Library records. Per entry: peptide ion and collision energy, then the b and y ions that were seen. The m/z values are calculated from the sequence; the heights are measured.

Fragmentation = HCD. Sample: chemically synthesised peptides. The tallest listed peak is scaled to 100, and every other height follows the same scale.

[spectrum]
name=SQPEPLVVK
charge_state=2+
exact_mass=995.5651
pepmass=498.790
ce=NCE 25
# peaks
216.098 <48> [b2]
391.245 <43> [y7(2+)]
555.386 <8> [y5]
684.429 <1> [y6]
781.482 <100> [y7]

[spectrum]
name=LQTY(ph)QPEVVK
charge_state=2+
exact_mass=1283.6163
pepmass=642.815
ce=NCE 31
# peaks
147.113 <14> [y1]
242.150 <41> [b2]
246.181 <17> [y2]
343.198 <6> [b3]
345.250 <10> [y3]
474.292 <2> [y4]
522.244 <6> [y8(2+)]
571.345 <50> [y5]
586.273 <6> [y9(2+)]
699.404 <8> [y6]
714.286 <4> [b5]
940.381 <2> [b7]
942.433 <21> [y7]
1039.450 <2> [b8]
1043.481 <100> [y8]

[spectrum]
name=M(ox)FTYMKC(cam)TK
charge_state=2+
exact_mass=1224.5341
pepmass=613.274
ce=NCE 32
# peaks
147.113 <34> [y1]
248.160 <10> [y2]
295.111 <63> [b2]
396.159 <24> [b3]
408.191 <47> [y3]
415.699 <8> [y6(2+)]
466.222 <21> [y7(2+)]
536.286 <43> [y4]
539.757 <24> [y8(2+)]
667.327 <52> [y5]
830.390 <73> [y6]
931.438 <100> [y7]
1078.506 <20> [y8]

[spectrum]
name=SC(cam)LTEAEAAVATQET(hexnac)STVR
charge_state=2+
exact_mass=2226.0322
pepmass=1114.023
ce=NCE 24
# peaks
175.119 <20> [y1]
248.070 <6> [b2]
274.187 <6> [y2]
361.154 <6> [b3]
375.235 <13> [y3]
462.202 <14> [b4]
462.267 <27> [y4]
591.244 <12> [b5]
662.281 <26> [b6]
766.394 <5> [y5]
791.324 <25> [b7]
862.361 <49> [b8]
933.398 <79> [b9]
1023.495 <7> [y7]
1032.467 <100> [b10]
1103.504 <49> [b11]
1124.543 <21> [y8]
1195.580 <40> [y9]
1204.551 <7> [b12]
1294.649 <19> [y10]
1332.610 <6> [b13]
1365.686 <8> [y11]
1461.653 <6> [b14]

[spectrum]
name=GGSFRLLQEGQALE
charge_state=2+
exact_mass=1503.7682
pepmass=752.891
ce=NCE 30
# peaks
148.060 <42> [y1]
202.082 <2> [b3]
261.145 <79> [y2]
366.214 <1> [b7(2+)]
430.243 <7> [b8(2+)]
460.240 <2> [y4]
494.764 <19> [b9(2+)]
505.252 <23> [b5]
517.262 <3> [y5]
523.275 <25> [b10(2+)]
587.304 <48> [b11(2+)]
618.336 <16> [b6]
622.823 <100> [b12(2+)]
646.304 <4> [y6]
679.365 <3> [b13(2+)]
731.420 <60> [b7]
774.363 <5> [y7]
859.478 <62> [b8]
988.521 <38> [b9]
1045.542 <24> [b10]
1156.632 <4> [y10]
1173.601 <42> [b11]
1244.638 <66> [b12]
1357.722 <4> [b13]

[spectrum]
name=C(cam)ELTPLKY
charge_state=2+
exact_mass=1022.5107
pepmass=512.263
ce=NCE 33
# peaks
182.081 <50> [y1]
290.081 <100> [b2]
310.176 <85> [y2]
311.184 <10> [y5(2+)]
403.165 <45> [b3]
421.726 <3> [b7(2+)]
423.260 <9> [y3]
504.212 <33> [b4]
520.313 <90> [y4]
601.265 <10> [b5]
621.361 <33> [y5]
714.349 <7> [b6]
734.445 <23> [y6]
863.487 <8> [y7]

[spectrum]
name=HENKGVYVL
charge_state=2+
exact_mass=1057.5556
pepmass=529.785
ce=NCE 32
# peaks
132.102 <21> [y1]
231.170 <56> [y2]
267.109 <51> [b2]
333.172 <20> [b6(2+)]
381.152 <12> [b3]
394.234 <5> [y3]
414.704 <100> [b7(2+)]
464.238 <51> [b8(2+)]
509.247 <29> [b4]
566.268 <25> [b5]
665.337 <95> [b6]
792.461 <9> [y7]
828.400 <98> [b7]
921.504 <15> [y8]
927.468 <19> [b8]

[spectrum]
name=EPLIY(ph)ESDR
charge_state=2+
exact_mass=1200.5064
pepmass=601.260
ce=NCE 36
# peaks
175.119 <40> [y1]
227.103 <8> [b2]
290.146 <7> [y2]
377.178 <15> [y3]
431.671 <13> [y6(2+)]
488.213 <8> [y7(2+)]
506.221 <24> [y4]
749.250 <100> [y5]
862.334 <34> [y6]
975.418 <23> [y7]

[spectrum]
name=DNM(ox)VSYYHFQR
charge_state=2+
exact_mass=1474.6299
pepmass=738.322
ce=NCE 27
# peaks
175.119 <9> [y1]
230.077 <18> [b2]
303.178 <11> [y2]
377.113 <62> [b3]
450.246 <24> [y3]
457.219 <1> [y6(2+)]
476.181 <10> [b4]
500.735 <6> [y7(2+)]
550.270 <5> [y8(2+)]
563.213 <5> [b5]
587.305 <34> [y4]
623.787 <20> [y9(2+)]
680.809 <15> [y10(2+)]
726.276 <2> [b6]
750.368 <34> [y5]
889.340 <2> [b7]
913.432 <31> [y6]
1000.464 <100> [y7]
1026.399 <6> [b8]
1099.532 <32> [y8]
1173.467 <3> [b9]
1246.567 <2> [y9]
1301.526 <3> [b10]

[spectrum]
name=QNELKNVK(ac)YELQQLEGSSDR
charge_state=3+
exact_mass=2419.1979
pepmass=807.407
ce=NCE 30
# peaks
175.119 <23> [y1]
243.109 <9> [b2]
290.146 <4> [y2]
372.151 <11> [b3]
377.178 <13> [y3]
446.212 <3> [y8(2+)]
464.210 <17> [y4]
485.235 <7> [b4]
498.777 <13> [b8(2+)]
510.241 <2> [y9(2+)]
521.231 <88> [y5]
580.309 <11> [b9(2+)]
613.330 <5> [b5]
644.830 <28> [b10(2+)]
650.274 <100> [y6]
701.372 <12> [b11(2+)]
727.373 <4> [b6]
763.358 <92> [y7]
765.402 <10> [b12(2+)]
826.442 <32> [b7]
829.431 <7> [b13(2+)]
885.973 <3> [b14(2+)]
891.417 <81> [y8]
968.492 <4> [y16(2+)]
996.547 <15> [b8]
1019.475 <67> [y9]
1025.034 <2> [y17(2+)]
1089.556 <5> [y18(2+)]
1132.559 <33> [y10]
1159.611 <7> [b9]
1261.602 <17> [y11]
1288.653 <7> [b10]
1401.737 <4> [b11]
1424.665 <14> [y12]
1529.796 <2> [b12]

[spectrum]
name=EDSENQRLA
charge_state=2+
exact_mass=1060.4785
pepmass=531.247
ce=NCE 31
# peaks
203.139 <10> [y2]
245.077 <13> [b2]
359.240 <34> [y3]
487.299 <36> [y4]
601.342 <100> [y5]
730.384 <24> [y6]
817.416 <60> [y7]
932.443 <22> [y8]